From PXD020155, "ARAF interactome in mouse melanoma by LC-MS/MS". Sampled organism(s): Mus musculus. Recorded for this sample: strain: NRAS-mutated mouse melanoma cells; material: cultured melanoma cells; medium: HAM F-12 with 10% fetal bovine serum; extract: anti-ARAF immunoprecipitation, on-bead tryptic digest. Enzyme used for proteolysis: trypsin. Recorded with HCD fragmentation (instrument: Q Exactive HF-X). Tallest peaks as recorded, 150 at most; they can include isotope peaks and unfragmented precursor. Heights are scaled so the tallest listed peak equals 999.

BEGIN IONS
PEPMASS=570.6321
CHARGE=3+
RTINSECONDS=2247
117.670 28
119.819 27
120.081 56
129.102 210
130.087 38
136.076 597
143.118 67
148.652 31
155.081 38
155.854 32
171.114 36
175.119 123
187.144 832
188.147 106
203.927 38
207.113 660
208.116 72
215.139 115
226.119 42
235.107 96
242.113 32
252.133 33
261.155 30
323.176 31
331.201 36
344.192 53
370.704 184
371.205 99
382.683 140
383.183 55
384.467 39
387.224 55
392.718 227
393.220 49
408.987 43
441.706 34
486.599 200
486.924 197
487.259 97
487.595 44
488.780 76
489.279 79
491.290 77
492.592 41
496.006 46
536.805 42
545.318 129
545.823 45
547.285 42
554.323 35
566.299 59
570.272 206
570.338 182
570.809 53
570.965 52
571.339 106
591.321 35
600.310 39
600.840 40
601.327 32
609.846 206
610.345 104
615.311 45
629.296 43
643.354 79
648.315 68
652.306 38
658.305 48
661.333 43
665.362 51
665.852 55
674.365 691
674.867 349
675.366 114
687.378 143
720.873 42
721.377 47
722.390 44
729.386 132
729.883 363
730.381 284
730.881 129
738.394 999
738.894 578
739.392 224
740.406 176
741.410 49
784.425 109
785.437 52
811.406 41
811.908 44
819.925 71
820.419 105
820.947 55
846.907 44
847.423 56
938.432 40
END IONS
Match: AYQEELSRELSKTR
Reliability: almost certain, 99%
Mods: none
Intensity explained: 55%
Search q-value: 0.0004
Protein match: TRIO and F-actin-binding protein (Triobp, Q99KW3)
Location: 1815-1828
Precursor neutral mass: 1708.874 Da
Ions assigned: 738.394: y12++ | 674.365: y11++ | 207.113: a2+ | 136.076: immonium Y | 738.894: y12++ 13C | 729.883: y12-NH3++ | 674.867: y11++ 13C | 730.381: y12-NH3++ 13C | 739.392: y12++ 13C2 | 609.846: y10++ | 729.386: y12-H2O++ | 730.881: y12-NH3++ 13C2 | 545.318: y9++ | 175.119: y1+ | 675.366: y11++ 13C2 | 820.419: y13++ 13C | 610.345: y10++ 13C | 235.107: b2+ | 489.279: y8++ 13C | 491.290: y4+ | 488.780: y8++ | 208.116: a2+ 13C | 819.925: y13++ | 665.852: y11-NH3++ | 665.362: y11-H2O++ | 545.823: y9++ 13C | 811.908: y13-NH3++ 13C | 536.805: y9-NH3++ | 811.406: y13-NH3++ | 600.840: y10-H2O++ | 601.327: y10-NH3++